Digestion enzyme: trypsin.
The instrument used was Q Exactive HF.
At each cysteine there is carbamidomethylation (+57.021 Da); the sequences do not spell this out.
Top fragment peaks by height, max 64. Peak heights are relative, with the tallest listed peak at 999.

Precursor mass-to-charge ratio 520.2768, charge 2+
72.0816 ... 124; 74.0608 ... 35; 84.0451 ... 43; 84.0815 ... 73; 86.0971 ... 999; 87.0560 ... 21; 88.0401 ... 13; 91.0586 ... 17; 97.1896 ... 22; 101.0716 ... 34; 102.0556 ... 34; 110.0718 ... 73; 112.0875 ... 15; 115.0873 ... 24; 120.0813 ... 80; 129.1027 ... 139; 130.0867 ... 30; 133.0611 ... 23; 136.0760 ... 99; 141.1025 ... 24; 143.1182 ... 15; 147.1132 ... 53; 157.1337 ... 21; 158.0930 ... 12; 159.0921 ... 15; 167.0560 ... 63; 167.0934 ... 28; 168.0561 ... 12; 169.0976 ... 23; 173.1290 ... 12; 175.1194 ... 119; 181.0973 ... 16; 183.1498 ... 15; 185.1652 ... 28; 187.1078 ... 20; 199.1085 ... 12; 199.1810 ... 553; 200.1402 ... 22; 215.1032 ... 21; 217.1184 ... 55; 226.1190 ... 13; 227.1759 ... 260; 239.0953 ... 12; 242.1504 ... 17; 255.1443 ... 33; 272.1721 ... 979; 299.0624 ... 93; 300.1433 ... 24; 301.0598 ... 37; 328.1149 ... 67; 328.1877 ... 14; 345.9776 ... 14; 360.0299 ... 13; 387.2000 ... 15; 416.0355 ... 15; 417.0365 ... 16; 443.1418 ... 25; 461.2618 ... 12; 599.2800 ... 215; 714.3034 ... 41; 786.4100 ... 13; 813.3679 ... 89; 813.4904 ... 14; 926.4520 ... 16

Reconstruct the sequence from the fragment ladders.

The precursor's neutral mass is 1038.539 Da, given m/z 520.2768 and charge 2+.

y series read C-terminus first; origin at water plus a proton (19.018):
y1 175.1194: +156.1016 = R
y2 272.1721: +97.0527 = P
y3 387.2000: +115.0279 = D
y5 599.2800: +212.0800 = a gap consistent with D + P
y6 714.3034: +115.0234 = D
y7 813.3679: +99.0645 = V
y8 926.4520: +113.0841 = L/I
The gap from the last y ion to the whole peptide (MH+) is 113.09, which corresponds to L/I

Combined: LLVD<212.0800>DPR. These steps give only the mass of each gap. Any L could be I.

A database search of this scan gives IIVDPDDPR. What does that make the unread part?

Gap 212.0800 -> PD (212.080)
Whole peptide: calculated 1038.535 Da, measured 1038.539.

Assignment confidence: high
Assignments: 72.0816: Imm-V, 86.0971: Imm-L/I, 88.0401: Imm-D, 112.0875: Imm-R-NH3, 158.0930: y1-NH3, 175.1194: y1, 187.1078: int. VD-CO, 199.1810: a2, 215.1032: int. VD, 227.1759: b2, 255.1443: y2-NH3, 272.1721: y2, 300.1433: y5++, 328.1149: int. DPD, 328.1877: int. IVD, 387.2000: y3, 443.1418: int. DPDD, 599.2800: y5, 714.3034: y6, 813.3679: y7, 926.4520: y8